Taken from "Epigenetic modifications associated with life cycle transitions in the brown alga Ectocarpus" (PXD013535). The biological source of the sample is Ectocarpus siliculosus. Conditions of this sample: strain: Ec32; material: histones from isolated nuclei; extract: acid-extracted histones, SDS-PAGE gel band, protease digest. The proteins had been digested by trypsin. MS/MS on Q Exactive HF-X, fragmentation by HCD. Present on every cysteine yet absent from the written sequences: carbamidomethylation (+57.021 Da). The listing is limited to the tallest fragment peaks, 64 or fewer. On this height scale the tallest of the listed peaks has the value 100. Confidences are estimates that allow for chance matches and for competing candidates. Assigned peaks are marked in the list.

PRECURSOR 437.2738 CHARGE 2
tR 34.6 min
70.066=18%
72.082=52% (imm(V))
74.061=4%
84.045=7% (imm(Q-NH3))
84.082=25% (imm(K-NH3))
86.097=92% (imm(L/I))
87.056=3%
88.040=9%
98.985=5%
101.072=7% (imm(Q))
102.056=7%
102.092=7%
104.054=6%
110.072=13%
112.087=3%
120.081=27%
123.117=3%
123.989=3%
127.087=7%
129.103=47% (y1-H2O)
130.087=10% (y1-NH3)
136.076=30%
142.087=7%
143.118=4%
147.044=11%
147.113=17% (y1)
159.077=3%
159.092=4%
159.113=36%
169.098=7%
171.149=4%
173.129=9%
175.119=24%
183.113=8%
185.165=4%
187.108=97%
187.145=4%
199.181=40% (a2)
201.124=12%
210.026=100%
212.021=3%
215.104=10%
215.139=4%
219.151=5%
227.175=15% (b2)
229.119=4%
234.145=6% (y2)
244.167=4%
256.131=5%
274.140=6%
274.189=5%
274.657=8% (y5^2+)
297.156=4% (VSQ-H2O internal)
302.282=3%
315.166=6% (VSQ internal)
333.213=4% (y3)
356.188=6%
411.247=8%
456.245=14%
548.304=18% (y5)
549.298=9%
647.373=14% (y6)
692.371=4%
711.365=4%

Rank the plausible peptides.
1. LLVSQVSK | fairly confident

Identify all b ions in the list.
b2.

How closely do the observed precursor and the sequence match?
Expected m/z 437.2738; deviation -0.1 ppm.